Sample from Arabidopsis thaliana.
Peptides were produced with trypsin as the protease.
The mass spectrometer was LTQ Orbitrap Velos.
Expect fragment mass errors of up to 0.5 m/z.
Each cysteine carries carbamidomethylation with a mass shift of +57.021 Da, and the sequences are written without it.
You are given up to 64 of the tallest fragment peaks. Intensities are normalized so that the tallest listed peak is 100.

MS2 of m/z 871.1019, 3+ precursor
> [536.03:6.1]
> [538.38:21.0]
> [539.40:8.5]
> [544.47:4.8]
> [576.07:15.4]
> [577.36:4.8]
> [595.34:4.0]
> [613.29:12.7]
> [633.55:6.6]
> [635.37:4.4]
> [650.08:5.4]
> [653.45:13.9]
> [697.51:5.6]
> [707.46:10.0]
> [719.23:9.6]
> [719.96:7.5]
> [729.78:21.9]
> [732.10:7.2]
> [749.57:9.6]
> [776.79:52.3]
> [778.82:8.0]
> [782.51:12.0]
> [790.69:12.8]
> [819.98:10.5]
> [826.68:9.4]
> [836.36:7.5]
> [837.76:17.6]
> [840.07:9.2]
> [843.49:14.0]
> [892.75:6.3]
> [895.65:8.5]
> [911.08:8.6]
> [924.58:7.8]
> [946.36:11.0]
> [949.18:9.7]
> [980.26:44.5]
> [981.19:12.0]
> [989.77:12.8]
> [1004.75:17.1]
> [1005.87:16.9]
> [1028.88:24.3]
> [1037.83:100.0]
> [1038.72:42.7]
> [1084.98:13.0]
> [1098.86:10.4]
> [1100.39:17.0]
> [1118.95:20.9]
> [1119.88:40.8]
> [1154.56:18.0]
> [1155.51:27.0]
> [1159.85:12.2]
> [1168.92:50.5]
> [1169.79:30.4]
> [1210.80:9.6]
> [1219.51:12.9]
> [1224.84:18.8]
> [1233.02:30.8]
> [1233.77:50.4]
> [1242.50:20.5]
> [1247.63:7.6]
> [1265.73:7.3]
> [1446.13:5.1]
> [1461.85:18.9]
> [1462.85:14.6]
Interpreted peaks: y4 538.38, y5 +D 653.45, y7 +RD 924.58, y9^2+ +LL 576.07, y10 +D 1265.73, y10^2+ 633.55, y20^3+ 776.79, b5 613.29, b13 1461.85, b17^2+ 980.26, b20^2+ +DYV 1168.92, b21^2+ +E 1233.02, y5-H2O 635.37, b20-H2O^2+ 1159.85, b18^2+ or y8 1037.83, y4 isotope 539.40, b13 isotope 1462.85
Suggested sequence: [Acetyl]-LEGDRESTLGFVDLLRDDYVEK
Match probability: 80%
Alternatives: anything else (20%)
Neutral mass: 2610.284 Da